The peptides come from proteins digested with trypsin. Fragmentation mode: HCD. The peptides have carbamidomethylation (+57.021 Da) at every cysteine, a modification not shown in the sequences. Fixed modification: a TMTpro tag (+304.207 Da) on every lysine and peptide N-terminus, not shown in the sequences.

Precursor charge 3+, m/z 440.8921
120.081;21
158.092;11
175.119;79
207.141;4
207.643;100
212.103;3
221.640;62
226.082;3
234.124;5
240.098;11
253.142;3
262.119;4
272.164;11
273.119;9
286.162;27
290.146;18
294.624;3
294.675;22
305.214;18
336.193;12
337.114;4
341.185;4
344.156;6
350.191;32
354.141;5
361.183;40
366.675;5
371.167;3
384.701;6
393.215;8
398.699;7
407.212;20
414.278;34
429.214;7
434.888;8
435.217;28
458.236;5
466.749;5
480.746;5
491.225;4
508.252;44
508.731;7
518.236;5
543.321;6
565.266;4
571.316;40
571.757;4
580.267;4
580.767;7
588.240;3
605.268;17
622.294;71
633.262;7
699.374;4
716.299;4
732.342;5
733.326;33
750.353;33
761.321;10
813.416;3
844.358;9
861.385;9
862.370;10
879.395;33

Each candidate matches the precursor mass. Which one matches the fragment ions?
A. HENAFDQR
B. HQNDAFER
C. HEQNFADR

C (HEQNFADR). Matching the b and y ions to the spectrum gives 7 for A, 3 for B and 15 for C.

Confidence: very high, 99%
Assigned peaks: 175.12 -> y1, 290.15 -> y2, 361.18 -> y3, 508.25 -> y4, 622.29 -> y5, 750.35 -> y6, 879.40 -> y7, 221.64 -> b1^2, 571.32 -> b2, 286.16 -> b2^2, 699.37 -> b3, 350.19 -> b3^2, 813.42 -> b4, 407.21 -> b4^2, 480.75 -> b5^2, 158.09 -> y1-NH3, 273.12 -> y2-NH3, 344.16 -> y3-NH3, 491.23 -> y4-NH3, 605.27 -> y5-NH3, 732.34 -> y6-H2O, 733.33 -> y6-NH3, 366.68 -> y6-H2O^2, 861.39 -> y7-H2O, 862.37 -> y7-NH3, 341.19 -> b3-H2O^2, 398.70 -> b4-NH3^2, 565.27 -> b7-NH3^2, 414.28 -> a1, 543.32 -> a2, 434.89 -> precursor-H2O^3, 435.22 -> precursor-NH3^3, 234.12 -> int NF-CO, 262.12 -> int NF, 120.08 -> immonium F, 305.21 -> intact tag